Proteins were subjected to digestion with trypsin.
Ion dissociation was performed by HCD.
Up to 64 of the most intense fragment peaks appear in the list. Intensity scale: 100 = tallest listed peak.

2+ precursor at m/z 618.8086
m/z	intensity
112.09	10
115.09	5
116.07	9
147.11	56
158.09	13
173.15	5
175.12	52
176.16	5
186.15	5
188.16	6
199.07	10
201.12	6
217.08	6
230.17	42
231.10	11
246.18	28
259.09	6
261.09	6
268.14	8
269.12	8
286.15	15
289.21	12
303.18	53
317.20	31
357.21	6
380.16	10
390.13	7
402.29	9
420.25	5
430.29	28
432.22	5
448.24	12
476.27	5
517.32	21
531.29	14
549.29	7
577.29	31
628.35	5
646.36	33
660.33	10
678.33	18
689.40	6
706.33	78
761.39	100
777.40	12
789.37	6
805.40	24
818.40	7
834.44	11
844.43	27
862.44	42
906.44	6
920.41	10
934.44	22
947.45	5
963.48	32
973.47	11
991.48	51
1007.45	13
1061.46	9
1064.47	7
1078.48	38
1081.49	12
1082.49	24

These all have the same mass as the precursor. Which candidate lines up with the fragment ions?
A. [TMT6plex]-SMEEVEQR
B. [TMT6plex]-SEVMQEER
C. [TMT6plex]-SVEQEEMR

Chosen: A ([TMT6plex]-SMEEVEQR). Count of matched b and y ions: 13 for A, 3 for B and 3 for C.

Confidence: very strong
Fragment ions:
- 112.09: immonium R-NH3
- 158.09: y1-NH3
- 175.12: y1
- 230.17: cleaved tag
- 286.15: y2-NH3
- 289.21: a1
- 303.18: y2
- 317.20: b1
- 390.13: int MEE
- 420.25: a2
- 432.22: y3
- 448.24: b2
- 531.29: y4
- 549.29: a3
- 577.29: b3
- 660.33: y5
- 678.33: a4
- 706.33: b4
- 777.40: a5
- 789.37: y6
- 805.40: b5
- 906.44: a6
- 920.41: y7
- 934.44: b6